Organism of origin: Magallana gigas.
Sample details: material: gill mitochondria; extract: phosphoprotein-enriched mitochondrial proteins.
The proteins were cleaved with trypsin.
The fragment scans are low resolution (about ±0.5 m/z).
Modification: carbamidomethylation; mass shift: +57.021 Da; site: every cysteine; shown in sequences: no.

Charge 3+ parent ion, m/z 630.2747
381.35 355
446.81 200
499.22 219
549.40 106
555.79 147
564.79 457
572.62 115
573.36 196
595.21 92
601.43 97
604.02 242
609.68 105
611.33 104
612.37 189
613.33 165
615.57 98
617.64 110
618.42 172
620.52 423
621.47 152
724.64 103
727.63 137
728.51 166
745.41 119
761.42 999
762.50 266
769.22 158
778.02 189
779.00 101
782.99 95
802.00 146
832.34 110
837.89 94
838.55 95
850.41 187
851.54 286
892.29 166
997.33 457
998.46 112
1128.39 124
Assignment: CAEESTDGFMPDLAFAK [very likely]
PTMs: only the fixed ones
Elemental formula: C81H121N19O29S2
Precursor mass error: +0.2 ppm
Intensity explained: 46%
Precursor neutral mass: 1887.802 Da
Stretches of unproven order: C1-G8, P11-D12, L13-K17
Ion assignments: {"381.35": "y7^2+", "446.81": "y8^2+", "499.22": "b9^2+", "549.40": "y5", "555.79": "b10-H2O^2+", "564.79": "b10^2+", "761.42": "y7", "762.50": "y7 13C", "850.41": "b8", "997.33": "b9", "998.46": "b9 13C", "1128.39": "b10"}